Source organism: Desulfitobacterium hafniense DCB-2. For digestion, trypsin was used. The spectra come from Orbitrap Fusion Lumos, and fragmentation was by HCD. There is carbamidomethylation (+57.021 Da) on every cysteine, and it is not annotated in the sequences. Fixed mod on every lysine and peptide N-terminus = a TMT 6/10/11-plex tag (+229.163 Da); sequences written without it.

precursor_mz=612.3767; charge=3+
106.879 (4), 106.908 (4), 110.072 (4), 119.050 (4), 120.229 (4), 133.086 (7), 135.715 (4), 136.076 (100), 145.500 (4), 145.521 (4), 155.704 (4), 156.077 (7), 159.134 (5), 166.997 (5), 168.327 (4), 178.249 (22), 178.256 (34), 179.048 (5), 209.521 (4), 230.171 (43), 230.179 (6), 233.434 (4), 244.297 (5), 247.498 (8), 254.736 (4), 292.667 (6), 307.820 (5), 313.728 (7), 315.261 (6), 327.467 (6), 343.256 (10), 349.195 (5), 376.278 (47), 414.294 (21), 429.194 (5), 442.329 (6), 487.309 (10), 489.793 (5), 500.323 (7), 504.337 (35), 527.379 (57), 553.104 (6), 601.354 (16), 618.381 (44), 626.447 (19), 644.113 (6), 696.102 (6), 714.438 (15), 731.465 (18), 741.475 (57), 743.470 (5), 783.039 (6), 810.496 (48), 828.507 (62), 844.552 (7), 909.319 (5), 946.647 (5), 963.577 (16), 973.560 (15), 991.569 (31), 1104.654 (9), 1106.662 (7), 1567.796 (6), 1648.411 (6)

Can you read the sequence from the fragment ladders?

With a charge of 3+, the precursor at m/z 612.3767 amounts to 1834.108 Da as a neutral molecule.

Stepping through the y ions from the C-terminus, beginning from water plus a proton (19.018):
y1 376.278: +357.260 = K(+229.16)
y2 504.337: +128.059 = Q
y3 618.381: +114.044 = N
y4 731.465: +113.084 = L/I
y5 844.552: +113.087 = L/I
Last y -> MH+ (whole peptide): 990.56 = an unassigned stretch

From a start of one proton (1.007), the b ions read from the N-terminal end:
b1 343.256: +342.249 = L/I with the terminal +229.16
b2 414.294: +71.038 = A
b3 527.379: +113.085 = L/I
b4 626.447: +99.068 = V
b5 741.475: +115.028 = D
b6 828.507: +87.032 = S
b7 991.569: +163.062 = Y
b8 1104.654: +113.085 = L/I

The matched peptide reads IALVDSYLLNQK and has a calculated mass of 1834.097 Da. The masses do not tell L from I, so that choice is not read from the ladders.

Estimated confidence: confident
Peak annotations: 376.278 = y1 | 504.337 = y2 | 618.381 = y3 | 731.465 = y4 | 844.552 = y5 | 343.256 = b1 | 414.294 = b2 | 527.379 = b3 | 626.447 = b4 | 741.475 = b5 | 828.507 = b6 | 991.569 = b7 | 1104.654 = b8 | 487.309 = y2-NH3 | 601.354 = y3-NH3 | 714.438 = y4-NH3 | 810.496 = b6-H2O | 973.560 = b7-H2O | 315.261 = a1 | 963.577 = a7 | 136.076 = immonium Y | 230.171 = cleaved tag